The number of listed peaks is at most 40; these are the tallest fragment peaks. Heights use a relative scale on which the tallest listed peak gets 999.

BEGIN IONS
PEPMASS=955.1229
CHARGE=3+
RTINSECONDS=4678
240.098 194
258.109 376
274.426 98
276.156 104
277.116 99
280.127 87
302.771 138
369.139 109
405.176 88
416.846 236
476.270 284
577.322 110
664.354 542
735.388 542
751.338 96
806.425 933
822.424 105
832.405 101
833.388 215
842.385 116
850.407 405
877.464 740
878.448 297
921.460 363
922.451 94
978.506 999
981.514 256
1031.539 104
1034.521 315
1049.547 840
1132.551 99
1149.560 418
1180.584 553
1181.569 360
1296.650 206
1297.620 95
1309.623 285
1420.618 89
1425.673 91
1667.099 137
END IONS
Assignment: EK(cm)LC(cam)YVALDFEQEMATAAASTSLEK, likely
Assigned peaks:
- 240.098: int. EQ-H2O
- 258.109: int. EQ
- 276.156: y2
- 277.116: int. FE
- 405.176: int. FEQ
- 476.270: y4
- 577.322: y5
- 664.354: y6
- 735.388: y7
- 806.425: y8
- 833.388: b6-H2O
- 842.385: b13^2
- 877.464: y9
- 922.451: b7
- 978.506: y10
- 1031.539: y11-H2O
- 1049.547: y11
- 1132.551: b9-H2O
- 1180.584: y12
- 1297.620: b10
- 1309.623: y13

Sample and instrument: Species: Drosophila melanogaster. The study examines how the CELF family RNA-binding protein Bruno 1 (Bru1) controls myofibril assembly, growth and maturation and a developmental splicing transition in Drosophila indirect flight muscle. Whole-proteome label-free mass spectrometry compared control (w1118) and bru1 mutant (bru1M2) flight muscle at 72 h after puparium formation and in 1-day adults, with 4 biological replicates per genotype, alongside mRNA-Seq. The peptides result from digestion with trypsin. Spectra were acquired by HCD fragmentation; the instrument was Q Exactive HF.